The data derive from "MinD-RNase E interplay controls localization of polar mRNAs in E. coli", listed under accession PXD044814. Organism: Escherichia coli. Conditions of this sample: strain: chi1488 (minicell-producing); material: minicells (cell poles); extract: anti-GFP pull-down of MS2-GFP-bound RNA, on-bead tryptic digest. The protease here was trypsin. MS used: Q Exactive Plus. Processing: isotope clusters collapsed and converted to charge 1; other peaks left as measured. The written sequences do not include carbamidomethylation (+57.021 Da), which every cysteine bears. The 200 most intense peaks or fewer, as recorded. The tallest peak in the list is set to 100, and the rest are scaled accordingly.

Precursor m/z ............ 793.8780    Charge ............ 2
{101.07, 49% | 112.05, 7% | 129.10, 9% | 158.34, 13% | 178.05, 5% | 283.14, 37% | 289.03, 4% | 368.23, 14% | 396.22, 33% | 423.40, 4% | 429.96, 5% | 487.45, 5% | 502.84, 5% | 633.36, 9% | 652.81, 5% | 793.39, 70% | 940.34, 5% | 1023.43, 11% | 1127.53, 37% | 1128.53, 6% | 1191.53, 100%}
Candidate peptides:
- GPQLPAPNMLMM[Oxidation]DR (20%)
- GPQLPAPNMLM[Oxidation]MDR (20%)
- GPQLPAPNM[Oxidation]LMMDR (20%)
The peaks do not settle the modification site.
Observed mass: 1585.741 Da
Interpreted peaks (first sequence): 101.07 imm. Q | 283.14 b3 | 368.23 a4 | 396.22 b4 | 652.81 y11++ | 1127.53 y10-CH4SO | 1191.53 y10